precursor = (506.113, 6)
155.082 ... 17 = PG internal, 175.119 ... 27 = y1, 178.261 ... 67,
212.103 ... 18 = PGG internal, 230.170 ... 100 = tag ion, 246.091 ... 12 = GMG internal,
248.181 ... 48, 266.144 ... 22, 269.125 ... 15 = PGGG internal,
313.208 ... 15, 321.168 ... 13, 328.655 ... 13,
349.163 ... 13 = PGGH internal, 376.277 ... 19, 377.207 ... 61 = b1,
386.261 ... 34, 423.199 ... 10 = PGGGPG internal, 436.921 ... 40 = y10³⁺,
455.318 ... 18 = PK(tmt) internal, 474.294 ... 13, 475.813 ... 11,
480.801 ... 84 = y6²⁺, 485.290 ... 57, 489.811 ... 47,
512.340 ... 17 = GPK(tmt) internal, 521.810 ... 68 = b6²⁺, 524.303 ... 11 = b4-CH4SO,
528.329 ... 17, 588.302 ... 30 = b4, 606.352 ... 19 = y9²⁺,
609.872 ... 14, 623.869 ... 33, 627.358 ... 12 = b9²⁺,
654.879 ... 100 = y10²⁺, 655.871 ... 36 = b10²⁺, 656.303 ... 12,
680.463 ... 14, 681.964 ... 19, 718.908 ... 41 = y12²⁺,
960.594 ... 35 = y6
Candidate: (tmt)-M(ox)PGGPK(tmt)PGGGPGMGAPGGHPK(tmt)PPHR (good)
Molecular formula: C125[13C]12H218N37[15N]3O33S2 | Calculated mass: 3030.6365 Da | Intensity explained: 63% | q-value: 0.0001

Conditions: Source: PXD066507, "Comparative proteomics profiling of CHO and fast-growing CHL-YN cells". Organism of origin: Cricetulus griseus. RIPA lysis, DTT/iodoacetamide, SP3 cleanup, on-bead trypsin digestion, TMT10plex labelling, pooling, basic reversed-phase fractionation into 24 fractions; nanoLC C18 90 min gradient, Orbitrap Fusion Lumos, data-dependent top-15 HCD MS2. Conditions of this sample: tmt channels: CHO-K1-IgG cells, CHL-YN-IgG cells, lung tissue (triplicates); fraction: 24. Digestion: trypsin. Instrument and fragmentation method: Orbitrap Fusion Lumos, HCD.